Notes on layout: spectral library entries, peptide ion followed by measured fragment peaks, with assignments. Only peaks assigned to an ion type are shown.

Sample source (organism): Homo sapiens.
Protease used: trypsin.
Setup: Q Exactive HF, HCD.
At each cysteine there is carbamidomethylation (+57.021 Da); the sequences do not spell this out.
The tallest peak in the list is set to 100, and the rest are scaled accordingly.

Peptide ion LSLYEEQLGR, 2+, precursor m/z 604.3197
894.432:100 = y7
731.370:51 = y6
136.075:51 = Imm-Y
173.128:36 = a2
602.325:35 = y5
1007.518:32 = y8
201.123:29 = b2
1094.547:29 = y9
296.197:27 = b3-H2O
175.119:19 = y1
183.113:16 = b2-H2O
473.284:12 = y4
232.139:11 = y2
314.208:11 = b3
Conf.: very high

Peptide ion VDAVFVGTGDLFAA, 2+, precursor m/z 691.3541
120.081:100 = Imm-F
286.139:73 = b3
532.278:29 = b5
215.102:29 = b2
161.092:27 = y2
433.208:24 = internal-DAVF
631.345:13 = b6
961.465:12 = b10
504.283:10 = a5
331.125:10 = internal-GTGD
943.452:8 = b10-H2O
751.354:8 = y8
219.112:8 = internal-FA
191.118:8 = internal-FA-CO
385.212:8 = b4
274.103:8 = internal-TGD
688.368:8 = b7
187.107:7 = a2
Conf.: very high

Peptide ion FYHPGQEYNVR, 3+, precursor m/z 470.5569
120.081:100 = Imm-F
136.076:59 = Imm-Y
175.119:28 = y1
388.230:17 = y3
448.198:16 = b3
551.295:16 = y4
962.467:14 = y8
680.338:9 = y5
Conf.: very high

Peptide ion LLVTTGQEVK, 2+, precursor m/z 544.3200
199.180:100 = a2
227.175:63 = b2
861.469:61 = y8
762.399:56 = y7
661.352:32 = y6
560.303:21 = y5
129.102:13 = y1-H2O
147.113:10 = y1
Conf.: very high

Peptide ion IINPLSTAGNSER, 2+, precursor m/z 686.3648
1031.509:100 = y10
199.180:89 = a2
821.376:80 = y8
1145.556:66 = y11
227.176:60 = b2
175.119:48 = y1
734.345:46 = y7
516.260:30 = y10++
633.296:26 = y6
211.144:21 = internal-PL
562.257:21 = y5
183.149:20 = internal-PL-CO
212.103:20 = internal-NP
934.462:20 = y9
228.134:16 = internal-IN
Conf.: very high

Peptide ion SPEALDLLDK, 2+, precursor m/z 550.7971
787.456:100 = y7
157.097:93 = a2
507.279:76 = y9++
185.092:63 = b2
916.500:62 = y8
147.113:56 = y1
716.421:52 = y6
300.155:49 = internal-ALD
129.102:47 = y1-H2O
262.139:33 = y2
375.224:32 = y3
130.086:31 = y1-NH3
314.134:26 = b3
Conf.: very high